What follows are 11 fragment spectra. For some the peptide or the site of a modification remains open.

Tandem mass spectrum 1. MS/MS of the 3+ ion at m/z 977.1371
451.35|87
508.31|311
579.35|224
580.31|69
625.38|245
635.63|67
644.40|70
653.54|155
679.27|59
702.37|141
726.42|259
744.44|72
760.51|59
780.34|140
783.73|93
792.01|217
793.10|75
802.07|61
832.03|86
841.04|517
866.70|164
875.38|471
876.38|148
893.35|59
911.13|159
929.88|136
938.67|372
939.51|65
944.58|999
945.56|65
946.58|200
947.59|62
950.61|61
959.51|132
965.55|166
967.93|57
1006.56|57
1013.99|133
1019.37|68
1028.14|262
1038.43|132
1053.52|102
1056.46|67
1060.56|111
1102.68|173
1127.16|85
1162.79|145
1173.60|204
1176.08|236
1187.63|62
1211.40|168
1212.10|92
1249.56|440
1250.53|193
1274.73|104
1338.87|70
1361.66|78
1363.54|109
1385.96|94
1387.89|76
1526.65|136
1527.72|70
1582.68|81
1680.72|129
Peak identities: 451.35 [y1 +K[+304.2071]], 508.31 [y2 +G], 579.35 [y3 +A], 726.42 [y4 +F], 875.38 [y5 +C[+45.9877]], 1038.43 [y6 +Y], 1249.56 [y8 +PN], 625.38 [y8++], 1363.54 [y9 +N], 1526.65 [y10 +Y], 1056.46 [b6], 1187.63 [b7 +M], 702.37 [b9++ +TD], 783.73 [b10++ +Y], 1680.72 [b11 +N], 841.04 [b11++], 946.58 [b13++ +PN], 1028.14 [b14++ +Y], 1102.68 [b15++ +C[+45.9877]], 1176.08 [b16++ +F], 1211.40 [b17++ +A], 744.44 [b4-H3PO4], 653.54 [b9-H3PO4++], 792.01 [b11-H3PO4++], 1053.52 [b15-H3PO4++], 1127.16 [b16-H3PO4++], 1162.79 [b17-H3PO4++], 832.03 [b11-H2O++ or y18-H2O+++], 944.58 [p-H3PO4+++], 580.31 [y3 13C], 876.38 [y5 13C], 1250.53 [y8 13C], 1527.72 [y10 13C]
What it could be:
1) [+304.2071]-LRTS[+79.9663]TIMTDYNPNYC[+45.9877]FAGK[+304.2071] (about even)
2) [+304.2071]-LRTST[+79.9663]IMTDYNPNYC[+45.9877]FAGK[+304.2071] (less likely)
3) [+304.2071]-LRT[+79.9663]STIMTDYNPNYC[+45.9877]FAGK[+304.2071] (less likely)
4) [+304.2071]-LRTSTIMT[+79.9663]DYNPNYC[+45.9877]FAGK[+304.2071] (less likely)

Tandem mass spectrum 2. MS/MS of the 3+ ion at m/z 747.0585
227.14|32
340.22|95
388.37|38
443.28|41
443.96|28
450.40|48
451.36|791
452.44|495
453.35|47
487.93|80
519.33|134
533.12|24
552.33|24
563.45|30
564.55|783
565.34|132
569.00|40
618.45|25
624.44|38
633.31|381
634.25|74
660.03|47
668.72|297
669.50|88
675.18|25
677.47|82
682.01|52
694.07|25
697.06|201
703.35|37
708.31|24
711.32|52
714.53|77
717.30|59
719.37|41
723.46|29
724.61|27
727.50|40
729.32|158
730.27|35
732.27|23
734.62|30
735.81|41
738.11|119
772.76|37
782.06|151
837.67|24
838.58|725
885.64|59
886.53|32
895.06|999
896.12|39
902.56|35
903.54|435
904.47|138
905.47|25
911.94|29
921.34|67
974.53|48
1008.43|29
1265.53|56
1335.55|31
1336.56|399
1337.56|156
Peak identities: 451.36 [y1 +K[+304.2071]], 564.55 [y2 +L], 677.47 [y3 +L], 903.54 [y5 +PE], 974.53 [y6 +A], 487.93 [y6++], 552.33 [y7++ +E], 921.34 [b5], 1008.43 [b6 +S], 1265.53 [b8 +QE], 633.31 [b8++], 1336.56 [b9 +A], 668.72 [b9++], 717.30 [b10++ +P], 782.06 [b11++ +E], 838.58 [b12++ +L], 895.06 [b13++ +L], 885.64 [y5-H2O], 708.31 [b10-H2O++], 904.47 [y5 13C], 1337.56 [b9 13C]
What it could be:
1) [+304.2071]-N[+0.9840]QDEESQEAPELLK[+304.2071] (more likely than not)
2) [+304.2071]-NQ[+0.9840]DEESQEAPELLK[+304.2071] (less likely)

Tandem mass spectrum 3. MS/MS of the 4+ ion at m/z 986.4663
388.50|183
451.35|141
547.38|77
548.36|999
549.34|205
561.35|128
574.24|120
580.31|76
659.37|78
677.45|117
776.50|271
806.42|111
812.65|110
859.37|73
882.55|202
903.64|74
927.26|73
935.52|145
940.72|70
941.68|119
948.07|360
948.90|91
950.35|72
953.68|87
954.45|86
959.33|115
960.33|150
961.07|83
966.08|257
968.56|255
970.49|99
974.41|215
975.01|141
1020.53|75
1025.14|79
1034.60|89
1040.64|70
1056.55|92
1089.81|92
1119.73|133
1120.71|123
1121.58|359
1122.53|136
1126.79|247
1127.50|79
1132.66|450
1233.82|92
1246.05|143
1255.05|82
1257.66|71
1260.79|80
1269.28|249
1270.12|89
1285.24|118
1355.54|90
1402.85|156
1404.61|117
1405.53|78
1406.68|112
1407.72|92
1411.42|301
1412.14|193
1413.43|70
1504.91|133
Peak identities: 451.35 [y1 +K[+304.2071]], 548.36 [y2 +P], 677.45 [y3 +E], 806.42 [y4 +E], 935.52 [y5 +E], 1406.68 [y9], 961.07 [y14++], 1025.14 [y15++ +Q], 1020.53 [b7], 948.07 [b15++], 1119.73 [b18++ +QNT], 1233.82 [b20++ +NN], 1269.28 [b21++ +A], 1504.91 [b25++], 659.37 [y3-H2O], 561.35 [y6++ or b8++], 1121.58 [y6 or b8], 1402.85 [b24-H2O++ or y22-H2O++], 1411.42 [b24++ or y22++], 549.34 [y2 13C], 1407.72 [y9 13C]
What it could be:
1) [+304.2071]-LADDADDTPM[+15.9949]EESALQNTNNAN[+0.9840]GIWEEEPK[+304.2071] (more likely than not)
2) [+304.2071]-LADDADDTPM[+15.9949]EESALQNTN[+0.9840]NANGIWEEEPK[+304.2071] (less likely)
3) [+304.2071]-LADDADDTPM[+15.9949]EESALQN[+0.9840]TNNANGIWEEEPK[+304.2071] (less likely)
4) [+304.2071]-LADDADDTPM[+15.9949]EESALQNTNN[+0.9840]ANGIWEEEPK[+304.2071] (less likely)

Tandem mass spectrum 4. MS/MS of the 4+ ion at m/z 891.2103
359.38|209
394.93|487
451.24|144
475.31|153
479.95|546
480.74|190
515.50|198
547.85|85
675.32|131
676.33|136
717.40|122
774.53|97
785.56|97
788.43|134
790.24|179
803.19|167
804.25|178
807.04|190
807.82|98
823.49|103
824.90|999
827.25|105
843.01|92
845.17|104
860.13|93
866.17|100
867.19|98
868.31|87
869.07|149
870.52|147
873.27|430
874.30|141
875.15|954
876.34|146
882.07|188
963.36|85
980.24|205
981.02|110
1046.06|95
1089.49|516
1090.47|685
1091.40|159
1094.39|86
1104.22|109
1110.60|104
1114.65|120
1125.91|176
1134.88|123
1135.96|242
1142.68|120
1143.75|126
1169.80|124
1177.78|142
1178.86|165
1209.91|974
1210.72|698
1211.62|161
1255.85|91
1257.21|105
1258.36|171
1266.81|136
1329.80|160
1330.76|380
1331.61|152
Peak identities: 675.32 [y5], 790.24 [y6 +D], 1089.49 [y9 +PAM], 774.53 [y17+++], 1209.91 [y18++ +P], 807.04 [y18+++], 475.31 [b2 +[+304.2071]-GI], 717.40 [b4 +NQ], 788.43 [b5 +A], 394.93 [b5++], 479.95 [b7++ +LG], 1142.68 [b9 +AL], 980.24 [b14++], 1110.60 [b16++ +LM[+15.9949]], 1178.86 [b17++ +H], 824.90 [b18+++ +D], 1169.80 [b17-H2O++]
What it could be:
1) [+304.2071]-GINQALGALPDK[+304.2071]GDLM[+15.9949]HDPAMDEELER isolated at M+2 (highly likely)
Calculated mass: 3558.7944 Da

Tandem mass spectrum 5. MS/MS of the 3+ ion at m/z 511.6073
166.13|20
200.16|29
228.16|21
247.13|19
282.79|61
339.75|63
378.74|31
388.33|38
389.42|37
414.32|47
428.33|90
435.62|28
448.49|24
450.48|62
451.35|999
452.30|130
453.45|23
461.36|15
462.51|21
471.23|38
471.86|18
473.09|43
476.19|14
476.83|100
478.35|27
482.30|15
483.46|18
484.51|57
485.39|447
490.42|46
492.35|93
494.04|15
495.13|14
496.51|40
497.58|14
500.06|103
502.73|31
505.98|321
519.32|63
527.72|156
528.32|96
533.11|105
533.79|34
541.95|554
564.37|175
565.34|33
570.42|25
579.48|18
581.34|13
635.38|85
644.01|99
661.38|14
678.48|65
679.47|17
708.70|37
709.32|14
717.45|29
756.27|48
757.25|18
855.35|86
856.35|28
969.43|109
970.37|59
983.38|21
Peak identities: 451.35 [y1 +K[+304.2071]], 564.37 [y2 +I], 282.79 [y2++], 678.48 [y3 +N], 339.75 [y3++], 644.01 [y9++], 717.45 [y10++ +M[+15.9949]], 247.13 [b2 +VM[+15.9949]], 756.27 [b7], 378.74 [b7++], 855.35 [b8 +V], 428.33 [b8++], 969.43 [b9 +N], 485.39 [b9++], 541.95 [b10++ +I], 533.11 [b10-H2O++ or b10-NH3++], 505.98 [p-H2O+++], 452.30 [y1 13C], 565.34 [y2 13C], 679.47 [y3 13C], 757.25 [b7 13C], 856.35 [b8 13C], 970.37 [b9 13C]
What it could be:
1) VM[+15.9949]EGHGEVNIK[+304.2071] (almost certain)
Calculated mass: 1531.7989 Da; Precursor mass error: +0.8 ppm

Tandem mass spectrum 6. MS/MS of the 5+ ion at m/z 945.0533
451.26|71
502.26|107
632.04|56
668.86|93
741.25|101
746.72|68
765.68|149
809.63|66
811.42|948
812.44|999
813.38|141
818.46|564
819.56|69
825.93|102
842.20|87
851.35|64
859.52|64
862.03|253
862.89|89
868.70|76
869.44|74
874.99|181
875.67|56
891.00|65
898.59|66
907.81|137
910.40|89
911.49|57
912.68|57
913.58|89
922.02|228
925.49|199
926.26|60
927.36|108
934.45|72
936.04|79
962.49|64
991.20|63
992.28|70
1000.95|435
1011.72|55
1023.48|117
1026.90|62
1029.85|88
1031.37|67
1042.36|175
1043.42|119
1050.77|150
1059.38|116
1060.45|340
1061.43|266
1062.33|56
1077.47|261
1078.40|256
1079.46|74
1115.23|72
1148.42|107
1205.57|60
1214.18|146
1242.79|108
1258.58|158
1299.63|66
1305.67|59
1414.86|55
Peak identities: 451.26 [y1 +K[+304.2071]], 875.67 [y5], 962.49 [y6 +S], 1077.47 [y7 +D], 668.86 [y9++ +MQ], 818.46 [y12++ +PSD], 862.03 [y13++ +S], 1050.77 [y16++ +VDY], 1115.23 [y17++ +E], 1214.18 [y19++ +PT], 1242.79 [y20++ +G], 1299.63 [y21++ +N], 1414.86 [y23++ +TE], 1258.58 [y33+++], 812.44 [b4], 891.00 [b14++], 874.99 [b22+++], 907.81 [b23+++ +V], 502.26 [b2-H3PO4], 851.35 [b5-H3PO4], 898.59 [b15-H3PO4++], 842.20 [b14-H3PO4++ or b22-H3PO4+++], 1000.95 [y15++ or b25+++], 1148.42 [b19++ or b8-H3PO4], 925.49 [p-H3PO4^5], 813.38 [b4 13C]
What it could be:
1) [+304.2071]-QS[+79.9663]PDHPTVGAGVLHITENGPTEVDYSPSDMQDSSLSHK[+304.2071] (more likely than not)
2) [+304.2071]-QSPDHPT[+79.9663]VGAGVLHITENGPTEVDYSPSDMQDSSLSHK[+304.2071] (less likely)

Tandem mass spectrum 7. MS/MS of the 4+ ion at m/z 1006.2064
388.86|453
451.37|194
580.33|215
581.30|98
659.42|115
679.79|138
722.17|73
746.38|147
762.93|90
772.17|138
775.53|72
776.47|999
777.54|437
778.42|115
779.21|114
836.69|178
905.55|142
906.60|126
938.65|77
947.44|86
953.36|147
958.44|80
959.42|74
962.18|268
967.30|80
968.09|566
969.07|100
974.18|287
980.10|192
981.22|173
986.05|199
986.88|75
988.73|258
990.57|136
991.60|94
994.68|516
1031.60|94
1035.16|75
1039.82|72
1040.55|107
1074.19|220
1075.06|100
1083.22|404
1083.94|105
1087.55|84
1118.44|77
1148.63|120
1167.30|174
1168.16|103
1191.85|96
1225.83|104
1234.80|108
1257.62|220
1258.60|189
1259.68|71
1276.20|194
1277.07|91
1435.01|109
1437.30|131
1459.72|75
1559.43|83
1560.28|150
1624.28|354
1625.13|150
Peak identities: 451.37 [y1 +K[+304.2071]], 580.33 [y2 +E], 776.47 [y4 +PV], 388.86 [y4++], 905.55 [y5 +E], 1074.19 [y15++], 1167.30 [y17++ +GE], 659.42 [b4], 746.38 [b5 +S], 958.44 [b7 +PD], 1087.55 [b8 +E], 1257.62 [b10 +GI], 1459.72 [b12 +TT], 938.65 [b16++], 967.30 [b17++ +G], 1031.60 [b18++ +E], 1234.80 [b21++ +C[+45.9877]EQ], 1559.43 [b26++], 1118.44 [y17-H3PO4++], 1276.20 [b22-H3PO4++], 581.30 [y2 13C], 777.54 [y4 13C], 1258.60 [b10 13C]
What it could be:
1) [+304.2071]-GPAESPDEGITTTEGEGEC[+45.9877]EQT[+79.9663]PEELEPVEK[+304.2071] (highly likely)
Calculated mass: 4020.7878 Da; Precursor mass error: +2.2 ppm

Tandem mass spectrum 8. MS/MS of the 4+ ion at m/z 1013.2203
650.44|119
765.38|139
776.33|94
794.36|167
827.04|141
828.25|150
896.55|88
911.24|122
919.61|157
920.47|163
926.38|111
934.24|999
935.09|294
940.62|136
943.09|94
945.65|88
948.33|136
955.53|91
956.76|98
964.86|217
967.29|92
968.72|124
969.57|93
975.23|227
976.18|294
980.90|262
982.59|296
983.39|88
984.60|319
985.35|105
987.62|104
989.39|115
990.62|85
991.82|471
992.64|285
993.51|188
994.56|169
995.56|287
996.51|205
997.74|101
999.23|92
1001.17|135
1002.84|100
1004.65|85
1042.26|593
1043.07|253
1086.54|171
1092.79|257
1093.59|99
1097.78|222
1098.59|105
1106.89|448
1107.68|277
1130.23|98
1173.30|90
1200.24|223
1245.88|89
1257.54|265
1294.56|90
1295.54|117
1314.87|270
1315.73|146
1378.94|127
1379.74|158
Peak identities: 934.24 [y13++], 991.82 [y14++ +D], 1042.26 [y15++ +T], 1106.89 [y16++ +E], 1314.87 [y19++ +DDW], 794.36 [b9], 827.04 [b18++], 984.60 [b20++ +WE], 776.33 [b9-H2O], 1294.56 [y8 or b14], 1378.94 [y21++ or b27++]
What it could be:
1) ASAGHAVSIAQDDAGADDWETDPDFVNDVSEK[+304.2071]EQR (highly likely)
Calculated mass: 4048.8483 Da; Precursor mass error: +0.9 ppm

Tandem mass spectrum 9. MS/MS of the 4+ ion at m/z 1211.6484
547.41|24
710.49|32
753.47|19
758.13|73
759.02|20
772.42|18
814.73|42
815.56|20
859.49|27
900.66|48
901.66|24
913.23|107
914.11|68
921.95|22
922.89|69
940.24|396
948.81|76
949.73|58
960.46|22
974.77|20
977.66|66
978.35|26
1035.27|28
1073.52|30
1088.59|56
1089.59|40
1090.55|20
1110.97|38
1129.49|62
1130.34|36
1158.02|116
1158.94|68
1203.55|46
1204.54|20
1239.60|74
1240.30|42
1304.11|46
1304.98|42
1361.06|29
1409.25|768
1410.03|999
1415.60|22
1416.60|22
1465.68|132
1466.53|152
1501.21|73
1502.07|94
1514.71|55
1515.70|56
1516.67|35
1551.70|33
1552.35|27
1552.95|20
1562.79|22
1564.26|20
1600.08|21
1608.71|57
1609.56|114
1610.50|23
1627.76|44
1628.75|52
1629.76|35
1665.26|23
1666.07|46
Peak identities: none
What it could be: no peptide assigned

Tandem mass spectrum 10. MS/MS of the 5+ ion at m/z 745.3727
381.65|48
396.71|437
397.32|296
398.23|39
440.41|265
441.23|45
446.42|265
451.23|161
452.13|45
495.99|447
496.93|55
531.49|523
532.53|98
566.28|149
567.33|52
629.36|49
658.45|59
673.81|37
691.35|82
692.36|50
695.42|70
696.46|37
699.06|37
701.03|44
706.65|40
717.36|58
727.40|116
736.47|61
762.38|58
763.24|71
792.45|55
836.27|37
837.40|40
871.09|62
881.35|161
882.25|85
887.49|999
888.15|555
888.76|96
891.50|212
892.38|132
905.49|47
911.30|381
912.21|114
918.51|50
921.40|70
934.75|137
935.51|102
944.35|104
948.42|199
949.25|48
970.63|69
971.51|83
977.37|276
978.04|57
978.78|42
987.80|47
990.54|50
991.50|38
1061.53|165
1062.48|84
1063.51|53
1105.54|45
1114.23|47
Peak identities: 451.23 [y1 +K[+304.2071]], 566.28 [y2 +D], 695.42 [y3 +E], 792.45 [y4 +P], 396.71 [y4++], 440.41 [y5++ +S], 887.49 [y21+++], 691.35 [b4], 762.38 [b5 +A], 891.50 [b6 +E], 446.42 [b6++], 990.54 [b7 +V], 495.99 [b7++], 1061.53 [b8 +A], 531.49 [b8++], 452.13 [y1 13C], 567.33 [y2 13C], 696.46 [y3 13C], 892.38 [b6 13C], 991.50 [b7 13C], 1062.48 [b8 13C]
What it could be:
1) [+304.2071]-VSAEAEVAPVSPEVTQEVVEEHC[+45.9877]ASPEDK[+304.2071] isolated at M+3 (highly likely)
Calculated mass: 3718.8203 Da

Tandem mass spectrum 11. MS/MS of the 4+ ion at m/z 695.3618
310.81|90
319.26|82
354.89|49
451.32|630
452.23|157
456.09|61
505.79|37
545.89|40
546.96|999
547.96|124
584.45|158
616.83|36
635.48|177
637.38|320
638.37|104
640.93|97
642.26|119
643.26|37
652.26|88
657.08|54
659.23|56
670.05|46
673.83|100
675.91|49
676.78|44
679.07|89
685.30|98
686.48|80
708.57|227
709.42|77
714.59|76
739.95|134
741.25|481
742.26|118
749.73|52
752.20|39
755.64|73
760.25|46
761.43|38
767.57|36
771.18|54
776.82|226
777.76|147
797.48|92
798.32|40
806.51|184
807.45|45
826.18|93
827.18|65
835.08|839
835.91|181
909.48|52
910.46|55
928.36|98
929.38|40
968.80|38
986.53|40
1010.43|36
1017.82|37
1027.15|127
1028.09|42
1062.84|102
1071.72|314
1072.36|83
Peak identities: 451.32 [y1 +K[+304.2071]], 637.38 [y2 +W], 319.26 [y2++], 708.57 [y3 +A], 354.89 [y3++], 584.45 [y7++], 640.93 [y8++ +L], 755.64 [y11++ +GTA], 741.25 [b4], 909.48 [b6 +PA], 1010.43 [b7 +T], 635.48 [b10++ +DGS], 806.51 [b14++], 835.08 [b15++ +G], 986.53 [b17++ +W[+15.9949]T], 1071.72 [b19++ +VA], 652.26 [b3-H2O], 797.48 [b14-H2O++], 826.18 [b15-H2O++], 1027.15 [b18-H2O++], 642.26 [a3], 452.23 [y1 13C], 638.37 [y2 13C], 709.42 [y3 13C], 742.26 [b4 13C]
What it could be:
1) [+304.2071]-YDSAPATDGSGTALGW[+15.9949]TVAWK[+304.2071] (more likely than not)

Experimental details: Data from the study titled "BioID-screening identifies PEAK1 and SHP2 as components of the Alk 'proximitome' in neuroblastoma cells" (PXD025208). The sample analysed here came from Homo sapiens. Streptavidin pull-down of biotinylated proteins, on-bead LysC/trypsin digestion, TMTpro 16-plex labelling, high-pH reversed-phase fractionation into 5 fractions; nanoLC C18 on Orbitrap Fusion Lumos, SPS-MS3 reporter quantitation. Experimental condition: strain: neuroblastoma cell line expressing inducible ALK-BirA*; material: cells; extract: streptavidin pull-down of biotinylated proteins. Enzyme used for proteolysis: trypsin. Acquired on Orbitrap Fusion Lumos with CID. Fragment m/z values are accurate only to about 0.5.